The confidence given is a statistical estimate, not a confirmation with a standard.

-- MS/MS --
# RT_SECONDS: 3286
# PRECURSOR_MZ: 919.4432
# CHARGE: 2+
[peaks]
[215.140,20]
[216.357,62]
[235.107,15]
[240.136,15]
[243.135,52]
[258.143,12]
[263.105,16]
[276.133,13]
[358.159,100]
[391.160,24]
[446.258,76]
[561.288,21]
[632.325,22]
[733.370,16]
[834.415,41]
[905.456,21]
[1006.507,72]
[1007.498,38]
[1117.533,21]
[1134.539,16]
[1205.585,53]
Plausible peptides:
1. LEDFQAQTATTADGIEK: confident
Monoisotopic mass: 1836.8741 Da
Mass error: -1.2 ppm
Cleavages seen: 10 of 16
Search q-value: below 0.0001
Source protein: Phosphoglucomutase (IGS65_002860, A0AAX1K4R5)
Organism: Streptococcus mutans
Precursor neutral mass: 1836.872 Da
Order not fixed by the main ion series: L1-E2, F4-Q5, A6-Q7, G14-K17
Peak assignments:
- b3, 358.159
- y4, 446.258
- y10, 1006.507
- y12, 1205.585
- b2, 243.135
- y8, 834.415
- internal DFQ, 391.160
- y6, 632.325
- y9, 905.456
- y11-17, 1117.533
- y5, 561.288
- a2, 215.140
- y7, 733.370
- internal FQ, 276.133
- y2-18, 258.143

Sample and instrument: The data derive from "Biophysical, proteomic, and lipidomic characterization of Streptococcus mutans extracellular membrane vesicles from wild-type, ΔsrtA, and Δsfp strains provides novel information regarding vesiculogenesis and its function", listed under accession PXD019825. Sampled organism(s): Streptococcus mutans serotype C. Sample conditions: material: cytoplasmic membrane; medium: Terleckyj defined medium; genotype: sfp deletion. Digested with trypsin. Mass spectrometer used: Q Exactive HF.